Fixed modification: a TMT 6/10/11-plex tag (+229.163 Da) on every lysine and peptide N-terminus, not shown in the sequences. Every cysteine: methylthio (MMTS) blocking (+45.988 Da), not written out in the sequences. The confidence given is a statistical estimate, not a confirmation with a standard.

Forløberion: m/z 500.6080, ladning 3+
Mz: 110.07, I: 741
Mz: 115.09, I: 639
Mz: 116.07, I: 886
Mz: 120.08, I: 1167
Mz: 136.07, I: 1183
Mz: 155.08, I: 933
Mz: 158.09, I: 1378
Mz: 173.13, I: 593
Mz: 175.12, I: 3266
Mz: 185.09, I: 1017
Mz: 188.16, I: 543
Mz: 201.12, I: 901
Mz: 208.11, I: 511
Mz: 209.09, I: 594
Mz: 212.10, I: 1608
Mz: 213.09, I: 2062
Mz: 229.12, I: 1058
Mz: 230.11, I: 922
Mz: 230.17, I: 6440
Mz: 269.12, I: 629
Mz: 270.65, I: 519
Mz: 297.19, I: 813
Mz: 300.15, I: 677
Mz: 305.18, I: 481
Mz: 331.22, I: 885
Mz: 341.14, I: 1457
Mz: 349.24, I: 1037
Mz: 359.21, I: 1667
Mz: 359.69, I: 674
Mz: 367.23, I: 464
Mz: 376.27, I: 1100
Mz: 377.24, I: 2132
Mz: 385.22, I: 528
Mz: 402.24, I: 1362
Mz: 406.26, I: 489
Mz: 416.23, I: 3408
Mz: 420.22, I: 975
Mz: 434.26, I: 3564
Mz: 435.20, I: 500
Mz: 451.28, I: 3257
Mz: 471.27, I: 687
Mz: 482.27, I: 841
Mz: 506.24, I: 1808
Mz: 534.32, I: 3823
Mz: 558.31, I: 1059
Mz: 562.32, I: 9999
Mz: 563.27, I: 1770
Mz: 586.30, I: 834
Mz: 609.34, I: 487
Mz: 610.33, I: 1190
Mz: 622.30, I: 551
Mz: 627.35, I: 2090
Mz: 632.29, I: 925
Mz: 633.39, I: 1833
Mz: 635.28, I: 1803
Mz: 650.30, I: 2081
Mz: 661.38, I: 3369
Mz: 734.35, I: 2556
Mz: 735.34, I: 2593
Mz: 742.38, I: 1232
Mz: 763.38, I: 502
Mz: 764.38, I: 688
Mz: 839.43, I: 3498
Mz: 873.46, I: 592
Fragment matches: 175.12 [y(1)]; 402.24 [y(4)]; 627.35 [y(6)]; 742.38 [y(7)]; 839.43 [y(8)]; 420.22 [y(8)²⁺]; 377.24 [b(1)]; 434.26 [b(2)]; 562.32 [b(3)]; 661.38 [b(4)]; 873.46 [b(6)]; 158.09 [y(1)-NH3]; 385.22 [y(4)-NH3]; 482.27 [y(5)-NH3]; 610.33 [y(6)-NH3]; 349.24 [a(1)]; 406.26 [a(2)]; 534.32 [a(3)]; 633.39 [a(4)]; 155.08 [int. PG]; 185.09 [int. PD-CO]; 212.10 [int. PGG]; 213.09 [int. PD]; 341.14 [int. PDQ]; 120.08 [immonium F]; 230.17 [whole tag]
Ranked matches:
1. FGQVPDQPGGLR | 99%
Calculated mass: 1498.8095 Da
Precursor error: -4.9 ppm
Intensity explained: 58%
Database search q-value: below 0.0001
Likely co-fragmented peptide: EGM[Oxidation]SIVEAMER [z=3] - 416.23 [b(2)]; 435.20 [y(3)]; 506.24 [y(4)]; 563.27 [b(3)]; 635.28 [y(5)]; 650.30 [b(4)]; 734.35 [y(6)]; 763.38 [b(5)]

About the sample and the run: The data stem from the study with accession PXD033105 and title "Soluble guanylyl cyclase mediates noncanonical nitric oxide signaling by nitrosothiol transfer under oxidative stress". Organisms in this study: Mus musculus and Rattus norvegicus. The proteins underwent trypsin digestion. These spectra were measured on Q Exactive HF.